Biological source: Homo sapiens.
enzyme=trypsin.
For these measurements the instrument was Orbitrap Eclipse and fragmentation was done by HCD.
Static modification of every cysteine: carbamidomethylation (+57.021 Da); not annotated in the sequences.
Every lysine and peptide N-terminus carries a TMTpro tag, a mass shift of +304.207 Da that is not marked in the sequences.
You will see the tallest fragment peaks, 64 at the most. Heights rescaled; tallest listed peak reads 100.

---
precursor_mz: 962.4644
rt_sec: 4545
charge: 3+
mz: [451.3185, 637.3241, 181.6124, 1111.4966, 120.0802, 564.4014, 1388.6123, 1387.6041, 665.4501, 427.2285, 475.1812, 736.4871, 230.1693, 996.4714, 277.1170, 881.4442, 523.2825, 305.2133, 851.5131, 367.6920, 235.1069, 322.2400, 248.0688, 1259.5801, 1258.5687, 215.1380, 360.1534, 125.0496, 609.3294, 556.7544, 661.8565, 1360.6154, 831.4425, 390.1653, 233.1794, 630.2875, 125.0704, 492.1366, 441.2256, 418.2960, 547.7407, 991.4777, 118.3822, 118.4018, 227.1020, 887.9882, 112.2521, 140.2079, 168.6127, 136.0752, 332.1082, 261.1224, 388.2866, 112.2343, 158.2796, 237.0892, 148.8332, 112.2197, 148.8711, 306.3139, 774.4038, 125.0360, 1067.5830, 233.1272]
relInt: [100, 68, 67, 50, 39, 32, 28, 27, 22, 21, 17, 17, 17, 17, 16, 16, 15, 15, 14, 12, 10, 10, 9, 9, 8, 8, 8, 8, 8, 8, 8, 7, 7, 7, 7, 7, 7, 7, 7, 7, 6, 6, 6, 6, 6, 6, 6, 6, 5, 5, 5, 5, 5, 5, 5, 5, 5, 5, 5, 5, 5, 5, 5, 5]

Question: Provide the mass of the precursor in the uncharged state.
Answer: 2884.371 Da, which is the difference m/z − 1.00728 multiplied by 3.

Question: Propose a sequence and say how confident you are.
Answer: W[Dioxidation]NPFDDFEIASCSEDATIK, probability 0.90

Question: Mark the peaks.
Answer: [(451.3185, "y1"), (637.3241, "b2"), (1111.4966, "b6"), (120.0802, "imm. F"), (564.4014, "y2"), (1388.6123, "b8 isotope"), (1387.6041, "b8"), (665.4501, "y3"), (475.1812, "int(PFDD)"), (736.4871, "y4"), (996.4714, "b5"), (277.1170, "int(FE)"), (881.4442, "b4"), (523.2825, "b1"), (305.2133, "intact tag"), (851.5131, "y5"), (248.0688, "int(SC)"), (1259.5801, "b7 isotope"), (1258.5687, "b7"), (215.1380, "int(TI)"), (360.1534, "int(PFD)"), (609.3294, "a2"), (492.1366, "int(CSED)"), (332.1082, "int(SED)"), (1067.5830, "y7")]

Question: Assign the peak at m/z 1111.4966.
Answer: m/z: 1111.4966 | Ion: b6 | Description: the first 6 residues (WNPFDD), charge 1+

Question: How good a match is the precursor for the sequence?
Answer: theoretical_mz=962.4647; error=-0.3 ppm.

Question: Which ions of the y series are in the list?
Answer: y1, y2, y3, y4, y5 and y7.